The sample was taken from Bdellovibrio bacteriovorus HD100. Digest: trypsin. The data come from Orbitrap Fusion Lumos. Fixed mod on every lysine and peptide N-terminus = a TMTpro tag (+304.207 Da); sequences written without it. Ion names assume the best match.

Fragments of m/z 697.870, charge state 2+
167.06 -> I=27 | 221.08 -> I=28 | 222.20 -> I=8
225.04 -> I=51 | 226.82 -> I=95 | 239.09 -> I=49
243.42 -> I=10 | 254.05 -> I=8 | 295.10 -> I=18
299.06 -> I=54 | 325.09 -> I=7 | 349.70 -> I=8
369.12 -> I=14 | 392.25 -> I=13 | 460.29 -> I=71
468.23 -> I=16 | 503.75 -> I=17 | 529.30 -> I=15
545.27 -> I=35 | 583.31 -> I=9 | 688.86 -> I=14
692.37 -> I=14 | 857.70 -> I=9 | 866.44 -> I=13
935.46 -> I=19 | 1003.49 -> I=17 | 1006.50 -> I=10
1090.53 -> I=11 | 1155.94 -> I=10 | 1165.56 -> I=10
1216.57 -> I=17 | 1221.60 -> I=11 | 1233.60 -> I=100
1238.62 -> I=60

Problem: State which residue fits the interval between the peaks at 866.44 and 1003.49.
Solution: A gap of 137.05 fits histidine (H), residue mass 137.06.

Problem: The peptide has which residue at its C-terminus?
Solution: It is arginine (R).

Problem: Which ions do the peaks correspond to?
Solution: 392.25 b1, 460.29 y4, 468.23 b5^2, 503.75 b6^2, 529.30 b2, 545.27 b7-H2O^2, 688.86 precursor-H2O^2, 692.37 b3, 866.44 y7, 935.46 b5, 1003.49 y8, 1006.50 b6

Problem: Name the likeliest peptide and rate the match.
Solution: SHYQDATLR (0.99)

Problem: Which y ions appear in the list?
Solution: y4, y7 and y8.

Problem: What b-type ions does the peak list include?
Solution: b1, b2, b3, b5 and b6.